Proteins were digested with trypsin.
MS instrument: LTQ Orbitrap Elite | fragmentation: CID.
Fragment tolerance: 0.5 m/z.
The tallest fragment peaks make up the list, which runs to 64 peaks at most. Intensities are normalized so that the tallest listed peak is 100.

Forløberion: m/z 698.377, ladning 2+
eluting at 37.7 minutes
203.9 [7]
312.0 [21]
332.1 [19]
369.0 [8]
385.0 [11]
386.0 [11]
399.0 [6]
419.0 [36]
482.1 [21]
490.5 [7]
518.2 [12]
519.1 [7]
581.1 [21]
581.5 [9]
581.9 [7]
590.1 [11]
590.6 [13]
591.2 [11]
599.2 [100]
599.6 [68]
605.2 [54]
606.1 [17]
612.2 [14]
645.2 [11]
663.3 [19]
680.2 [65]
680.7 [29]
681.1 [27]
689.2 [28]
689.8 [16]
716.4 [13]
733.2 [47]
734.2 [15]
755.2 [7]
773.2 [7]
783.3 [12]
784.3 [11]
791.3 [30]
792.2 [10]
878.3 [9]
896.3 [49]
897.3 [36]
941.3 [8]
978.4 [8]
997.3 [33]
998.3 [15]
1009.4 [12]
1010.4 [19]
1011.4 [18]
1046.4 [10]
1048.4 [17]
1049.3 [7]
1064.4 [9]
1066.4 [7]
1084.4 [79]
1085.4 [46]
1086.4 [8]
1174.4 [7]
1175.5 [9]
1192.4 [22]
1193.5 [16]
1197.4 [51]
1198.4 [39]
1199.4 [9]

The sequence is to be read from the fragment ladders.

Neutral mass 1394.739 Da (precursor m/z 698.377, 2+).

Stepping through the y ions from the C-terminus, beginning from water plus a proton (19.018):
y2 203.9: +184.9 = perhaps A + N, or G + K/Q (order unknown)
y? 332.1: +128.2 = perhaps K/Q, or A + G (order unknown)
y? 419.0: +86.9 = S
y? 518.2: +99.2 = V
y? 605.2: +87.0 = S
y? 733.2: +128.0 = K/Q
y? 896.3: +163.1 = Y
y? 997.3: +101.0 = T
y? 1084.4: +87.1 = S
y? 1197.4: +113.0 = L/I
Delta mass, final y ion to intact peptide (MH+): 198.3 = perhaps P + T, or V + V (order unknown)

b ions in order from the N-terminus, measured from a proton (1.007):
b? 312.0: +311.0 = a gap of unknown composition
b? 399.0: +87.0 = S
b? 663.3: +264.3 = perhaps T + Y (order unknown)
b? 791.3: +128.0 = K/Q
b? 878.3: +87.0 = S
b? 1064.4: +186.1 = perhaps W, or A + D, or E + G, or S + V (order unknown)
b? 1192.4: +128.0 = perhaps K/Q, or A + G (order unknown)
(MH+ - H2O) less the final b ion: 185.3 = perhaps A + N, or G + K/Q (order unknown)

Putting the steps together: <198.3>LSTY(K/Q)SVS<128.0><184.9>. This is not a full sequence. Mass does not tell L from I, so L stands for either.

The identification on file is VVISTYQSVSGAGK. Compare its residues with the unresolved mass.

Gap 198.3 -> VV (198.137)
Gap 128.0 -> GA (128.059)
Gap 184.9 -> GK (185.116)
Peptide mass: 1394.741 Da (calculated).

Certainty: very high, 99%
Explained peaks: 203.9 = y2, 312.0 = b3, 332.1 = y4, 399.0 = b4, 419.0 = y5, 482.1 = b5-H2O, 518.2 = y6, 599.2 = y12++, 605.2 = y7, 606.1 = y7 isotope, 645.2 = b6-H2O, 663.3 = b6, 689.2 = parent-H2O++, 733.2 = y8, 734.2 = y8 isotope, 773.2 = b7-H2O, 791.3 = b7, 792.2 = b7 isotope, 878.3 = b8, 896.3 = y9, 897.3 = y9 isotope, 997.3 = y10, 998.3 = y10 isotope, 1046.4 = b10-H2O, 1064.4 = b10, 1066.4 = y11-H2O, 1084.4 = y11, 1085.4 = y11 isotope, 1174.4 = b12-H2O, 1175.5 = b12-NH3, 1192.4 = b12, 1193.5 = b12 isotope, 1197.4 = y12, 1198.4 = y12 isotope